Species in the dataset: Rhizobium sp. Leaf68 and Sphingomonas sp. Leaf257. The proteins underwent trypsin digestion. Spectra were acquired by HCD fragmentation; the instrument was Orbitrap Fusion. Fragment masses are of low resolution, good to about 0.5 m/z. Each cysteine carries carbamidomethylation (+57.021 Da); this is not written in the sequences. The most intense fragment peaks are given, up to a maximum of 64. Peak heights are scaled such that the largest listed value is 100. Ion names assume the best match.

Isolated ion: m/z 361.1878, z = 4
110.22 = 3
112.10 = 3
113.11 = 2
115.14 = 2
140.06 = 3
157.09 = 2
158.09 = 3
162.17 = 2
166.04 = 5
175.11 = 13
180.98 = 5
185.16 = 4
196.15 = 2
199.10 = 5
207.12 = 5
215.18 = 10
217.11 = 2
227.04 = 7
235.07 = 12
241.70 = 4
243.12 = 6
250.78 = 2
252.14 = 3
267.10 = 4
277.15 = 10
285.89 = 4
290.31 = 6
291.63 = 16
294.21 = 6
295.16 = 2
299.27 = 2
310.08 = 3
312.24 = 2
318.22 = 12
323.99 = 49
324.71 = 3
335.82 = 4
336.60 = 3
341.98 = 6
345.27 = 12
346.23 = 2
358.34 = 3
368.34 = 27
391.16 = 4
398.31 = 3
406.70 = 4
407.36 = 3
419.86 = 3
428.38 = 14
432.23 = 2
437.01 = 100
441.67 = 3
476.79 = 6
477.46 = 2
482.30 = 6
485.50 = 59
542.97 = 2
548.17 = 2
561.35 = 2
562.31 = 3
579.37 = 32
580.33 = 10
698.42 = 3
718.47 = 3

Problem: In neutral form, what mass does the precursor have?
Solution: Take the m/z, subtract 1.00728, multiply what remains by 4, and you get 1440.722 Da.

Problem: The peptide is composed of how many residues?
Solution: 12 residues in total.

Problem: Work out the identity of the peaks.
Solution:
| m/z | ion |
|---|---|
| 175.11 | y1 +R |
| 345.27 | y3 +GL |
| 482.30 | y4 +H |
| 579.37 | y5 +P |
| 368.34 | y6(2+) +R |
| 437.01 | y7(2+) +H |
| 291.63 | y7(3+) |
| 485.50 | y8(2+) +P |
| 323.99 | y8(3+) |
| 243.12 | b2 +IE |
| 432.23 | b7(2+) |
| 157.09 | y1-18 |
| 561.35 | y5-18 |
| 428.38 | y7-17(2+) |
| 215.18 | a2 |
| 580.33 | y5 isotope |

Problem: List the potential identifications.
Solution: IEDDPHRPHGLR
How sure: 99%
Competing matches: -

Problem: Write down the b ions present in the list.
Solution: b2 and b7.

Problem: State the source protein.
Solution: Metallopeptidase TldD-related protein (N4G62_16195, A0ABU5LV29, Sphingomonas sanguinis), residues 281 to 292.